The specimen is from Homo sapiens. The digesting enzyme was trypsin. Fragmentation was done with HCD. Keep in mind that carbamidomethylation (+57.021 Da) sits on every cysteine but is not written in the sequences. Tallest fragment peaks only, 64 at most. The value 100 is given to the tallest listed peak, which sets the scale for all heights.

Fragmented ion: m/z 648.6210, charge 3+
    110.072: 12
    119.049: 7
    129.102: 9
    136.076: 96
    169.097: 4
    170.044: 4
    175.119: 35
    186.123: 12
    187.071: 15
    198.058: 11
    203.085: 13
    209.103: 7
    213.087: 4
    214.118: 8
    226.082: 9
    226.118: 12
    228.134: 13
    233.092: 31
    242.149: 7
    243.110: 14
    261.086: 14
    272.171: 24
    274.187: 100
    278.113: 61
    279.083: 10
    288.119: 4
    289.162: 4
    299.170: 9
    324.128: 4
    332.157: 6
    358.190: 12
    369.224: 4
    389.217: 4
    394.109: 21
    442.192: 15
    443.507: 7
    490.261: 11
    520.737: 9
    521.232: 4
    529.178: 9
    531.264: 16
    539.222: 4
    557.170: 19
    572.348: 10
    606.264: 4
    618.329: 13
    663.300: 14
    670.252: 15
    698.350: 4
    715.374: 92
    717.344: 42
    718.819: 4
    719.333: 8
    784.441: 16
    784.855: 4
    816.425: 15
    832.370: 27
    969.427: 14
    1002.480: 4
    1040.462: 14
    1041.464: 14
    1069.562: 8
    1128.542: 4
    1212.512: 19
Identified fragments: 175.119 y1 +R; 274.187 y2 +V; 389.217 y3 +D; 490.261 y4 +T; 618.329 y5 +Q; 715.374 y6 +P; 358.190 y6²⁺; 816.425 y7 +T; 1002.480 y9 +GE; 279.083 b2 +MM(ox); 394.109 b3 +D; 557.170 b4 +Y; 670.252 b5 +L; 698.350 y6-NH3; 1128.542 y11-H2O; 529.178 a4; 187.071 int(GE); 226.118 int(PQ); 242.149 int(LQ); 288.119 int(GET); 299.170 int(LQG); 442.192 int(PQTD); 136.076 Y immonium
Best hit: MM(ox)DYLQGSGETPQTDVR
Conf.: tentative, 50%
Other candidates: M(ox)MDYLQGSGETPQTDVR, tentative, 45%
Positional isomers that this scan does not fully resolve.
From protein: Neutral alpha-glucosidase AB (GANAB, Q14697)
Location: 338-354
Neutral mass: 1942.841 Da